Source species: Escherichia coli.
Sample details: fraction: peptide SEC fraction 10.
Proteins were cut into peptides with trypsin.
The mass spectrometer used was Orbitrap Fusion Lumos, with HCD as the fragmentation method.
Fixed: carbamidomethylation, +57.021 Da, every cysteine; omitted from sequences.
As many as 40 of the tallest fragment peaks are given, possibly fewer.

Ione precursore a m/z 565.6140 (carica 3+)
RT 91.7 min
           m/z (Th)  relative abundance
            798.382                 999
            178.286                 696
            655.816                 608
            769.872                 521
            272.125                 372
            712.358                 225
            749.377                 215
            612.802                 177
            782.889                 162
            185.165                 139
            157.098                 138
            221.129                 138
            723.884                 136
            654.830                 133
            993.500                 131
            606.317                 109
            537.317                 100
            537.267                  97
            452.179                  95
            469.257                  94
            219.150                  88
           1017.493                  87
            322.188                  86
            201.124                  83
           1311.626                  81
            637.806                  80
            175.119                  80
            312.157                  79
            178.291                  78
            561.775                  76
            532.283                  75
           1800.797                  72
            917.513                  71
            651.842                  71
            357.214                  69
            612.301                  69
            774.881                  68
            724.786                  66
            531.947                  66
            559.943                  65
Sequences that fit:
- VGDLSTEMIE(me)HFFR (0.90)
Formula: C76H115N19O23S | Source protein: Histidine biosynthesis bifunctional protein HisB (hisB, Q9S5G5) | Residues: 290-303 | Species: Escherichia coli | Order not shown by the fragments: M8-I9
Matched peaks:
- 157.10: b2
- 175.12: y1
- 201.12: internal LS
- 272.13: b3
- 322.19: y2
- 469.26: y3
- 559.94: precursor-NH3³⁺
- 561.78: y8²⁺
- 606.32: y4
- 612.30: y9²⁺
- 655.82: y10²⁺
- 712.36: y11²⁺
- 749.38: y5
- 769.87: y12²⁺
- 798.38: y13²⁺
- 993.50: y7